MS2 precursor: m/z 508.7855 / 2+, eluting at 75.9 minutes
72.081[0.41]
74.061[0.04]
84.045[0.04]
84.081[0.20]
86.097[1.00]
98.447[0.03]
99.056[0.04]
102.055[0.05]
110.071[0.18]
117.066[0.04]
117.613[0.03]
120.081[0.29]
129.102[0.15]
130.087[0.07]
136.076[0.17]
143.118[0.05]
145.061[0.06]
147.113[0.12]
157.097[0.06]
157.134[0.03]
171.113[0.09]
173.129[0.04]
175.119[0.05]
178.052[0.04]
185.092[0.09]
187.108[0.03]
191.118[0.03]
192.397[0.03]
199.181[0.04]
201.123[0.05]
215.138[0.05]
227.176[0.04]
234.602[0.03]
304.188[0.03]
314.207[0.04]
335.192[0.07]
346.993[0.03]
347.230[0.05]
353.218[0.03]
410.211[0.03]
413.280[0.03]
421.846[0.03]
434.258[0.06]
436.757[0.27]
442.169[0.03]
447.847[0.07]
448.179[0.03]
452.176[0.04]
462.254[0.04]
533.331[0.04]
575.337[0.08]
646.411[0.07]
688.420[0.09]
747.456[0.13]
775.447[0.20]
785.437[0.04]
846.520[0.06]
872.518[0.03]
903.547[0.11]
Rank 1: GSPSIIDSLK (confidence 99%)
PTMs: none; Formula: C44H77N11O16; Monoisotopic mass: 1015.5550 Da; Precursor error: +1.4 ppm; Share of listed intensity explained: 45%; Bonds covered: 7 of 9; From protein: YbbR-like domain-containing protein (BATR1942_19535, A0ABN3ZH51); Residues: 358-367; Precursor neutral mass: 1015.556 Da; Order taken from the database: G1-S2, S8-L9
Assignments: imm(K-NH3) 84.081 | imm(L/I) 86.097 | a2+ 117.066 | y1-H2O+ 129.102 | y1-NH3+ 130.087 | b2+ 145.061 | y1+ 147.113 | int. SII 314.207 | y3+ 347.230 | y8++ 436.757 | y4+ 462.254 | y5+ 575.337 | y6+ 688.420 | y7+ 775.447 | y8+ 872.518
Likely also present: IGVTLVVSTK/2 at m/z 508.82, with b2+ 171.113 | y3+ 335.192 | y4+ 434.258 | y5+ 533.331 | y6+ 646.411 | y7+ 747.456 | y9+ 903.547

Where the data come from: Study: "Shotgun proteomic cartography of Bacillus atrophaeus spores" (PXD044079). The sample was sourced from Bacillus atrophaeus ATCC 9372. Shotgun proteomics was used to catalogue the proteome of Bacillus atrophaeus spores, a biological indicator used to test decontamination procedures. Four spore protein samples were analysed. Sample details: strain: ATCC 9372; material: spores; extract: SDS-PAGE single band, trypsin digest. Digestion: trypsin. Recorded on Q Exactive HF.